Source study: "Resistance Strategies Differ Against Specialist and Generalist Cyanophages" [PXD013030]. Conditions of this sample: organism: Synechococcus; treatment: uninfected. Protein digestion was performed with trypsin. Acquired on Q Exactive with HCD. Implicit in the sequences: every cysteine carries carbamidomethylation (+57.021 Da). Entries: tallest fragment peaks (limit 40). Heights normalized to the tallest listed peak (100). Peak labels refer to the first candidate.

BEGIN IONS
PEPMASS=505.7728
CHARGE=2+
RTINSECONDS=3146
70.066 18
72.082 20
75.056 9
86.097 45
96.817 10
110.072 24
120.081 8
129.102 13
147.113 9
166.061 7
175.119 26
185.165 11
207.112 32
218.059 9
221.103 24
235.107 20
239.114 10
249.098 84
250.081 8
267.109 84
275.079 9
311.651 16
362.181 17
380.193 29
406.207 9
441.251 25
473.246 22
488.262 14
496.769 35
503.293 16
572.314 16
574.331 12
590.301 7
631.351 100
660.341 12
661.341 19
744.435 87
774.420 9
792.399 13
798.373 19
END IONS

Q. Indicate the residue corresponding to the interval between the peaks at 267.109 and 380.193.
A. Spacing 113.084 -> leucine or isoleucine (L/I), residue mass 113.084.

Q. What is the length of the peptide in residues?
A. 9 residues in total.

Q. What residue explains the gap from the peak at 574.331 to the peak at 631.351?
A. Observed 57.020, residue mass 57.021, matched to glycine (G).

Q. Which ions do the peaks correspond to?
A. y1 at 175.119 | y4 at 503.293 | y5 at 574.331 | y6 at 631.351 | y7 at 744.435 | y8^2+ at 441.251 | b2 at 267.109 | b3 at 380.193 | b2-18 at 249.098 | b3-18 at 362.181 | a2 at 239.114 | p-18^2+ at 496.769 | Imm-L/I at 86.097 | Imm-H at 110.072

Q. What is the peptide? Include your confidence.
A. EHLGASIQR
Estimated confidence: 0.99

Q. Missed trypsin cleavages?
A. No site was missed.